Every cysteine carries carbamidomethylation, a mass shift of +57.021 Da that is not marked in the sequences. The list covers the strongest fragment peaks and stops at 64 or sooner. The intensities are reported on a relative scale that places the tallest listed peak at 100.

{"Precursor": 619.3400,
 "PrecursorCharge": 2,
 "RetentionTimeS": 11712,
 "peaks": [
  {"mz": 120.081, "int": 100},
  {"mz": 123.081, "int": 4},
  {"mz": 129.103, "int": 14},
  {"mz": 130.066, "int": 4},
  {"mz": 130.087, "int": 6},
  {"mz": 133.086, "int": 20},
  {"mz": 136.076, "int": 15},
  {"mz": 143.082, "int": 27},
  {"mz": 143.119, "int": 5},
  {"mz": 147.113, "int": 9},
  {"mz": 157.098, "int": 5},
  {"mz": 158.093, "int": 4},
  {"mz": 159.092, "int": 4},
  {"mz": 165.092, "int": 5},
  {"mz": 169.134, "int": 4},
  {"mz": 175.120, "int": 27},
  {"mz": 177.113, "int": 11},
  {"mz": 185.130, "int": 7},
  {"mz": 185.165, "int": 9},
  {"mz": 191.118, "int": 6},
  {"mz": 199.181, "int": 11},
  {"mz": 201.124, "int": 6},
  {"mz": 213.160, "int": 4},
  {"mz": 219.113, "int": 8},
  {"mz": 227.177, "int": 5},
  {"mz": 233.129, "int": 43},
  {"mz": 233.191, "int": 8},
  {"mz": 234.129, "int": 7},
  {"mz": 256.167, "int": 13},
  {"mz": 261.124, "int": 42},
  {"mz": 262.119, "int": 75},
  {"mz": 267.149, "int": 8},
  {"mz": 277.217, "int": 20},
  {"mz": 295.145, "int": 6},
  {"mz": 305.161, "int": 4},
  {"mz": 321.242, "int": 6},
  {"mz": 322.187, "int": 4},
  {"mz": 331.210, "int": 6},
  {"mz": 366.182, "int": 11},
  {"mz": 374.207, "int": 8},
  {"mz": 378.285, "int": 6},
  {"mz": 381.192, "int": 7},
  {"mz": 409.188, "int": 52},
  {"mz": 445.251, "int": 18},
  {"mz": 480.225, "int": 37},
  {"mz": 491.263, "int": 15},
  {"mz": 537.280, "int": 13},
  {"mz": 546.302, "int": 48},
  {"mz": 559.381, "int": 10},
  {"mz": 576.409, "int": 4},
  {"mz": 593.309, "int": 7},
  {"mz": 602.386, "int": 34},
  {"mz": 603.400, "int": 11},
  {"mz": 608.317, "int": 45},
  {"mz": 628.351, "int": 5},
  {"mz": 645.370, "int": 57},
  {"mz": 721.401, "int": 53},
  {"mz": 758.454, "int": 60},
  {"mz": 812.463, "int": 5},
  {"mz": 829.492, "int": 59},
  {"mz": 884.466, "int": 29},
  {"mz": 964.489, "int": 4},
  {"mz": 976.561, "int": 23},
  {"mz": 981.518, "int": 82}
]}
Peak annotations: 175.120: y1 +R | 331.210: y3 +GV | 445.251: y4 +N | 546.302: y5 +T | 645.370: y6 +V | 758.454: y7 +L | 829.492: y8 +A | 976.561: y9 +F | 262.119: b2 +(carb)-AF | 409.188: b3 +F | 480.225: b4 +A | 593.309: b5 +L | 964.489: b9 | 158.093: y1-NH3 | 812.463: y8-NH3 | 381.192: a3 | 129.103: int. GV-CO | 157.098: int. GV | 185.130: int. AL | 185.165: int. LV-CO | 191.118: int. FA-CO | 201.124: int. VT | 213.160: int. LV | 219.113: int. FA | 267.149: int. FF-CO | 295.145: int. FF | 366.182: int. FFA | 120.081: immonium F
Proposed peptide: (carb)-AFFALVTNGVR
Assignment confidence: 99%
Formula: C57H88N16O15 | Calculated mass: 1236.6615 Da | Error: +3.2 ppm | Matched intensity: 53% | From protein: 5'-AMP-activated protein kinase subunit gamma-1 (PRKAG1, P54619) | Residues: 60-70 | Measured neutral mass: 1236.665 Da | Order not fixed by the main ion series: A1-F2

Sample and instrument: The sample was prepared from Homo sapiens. The sample: run type: fraction series; strain: HEK293; material: cells; dose: 250 µg peptide; fraction: 05. Proteolysis: trypsin. Fragmentation was carried out by HCD.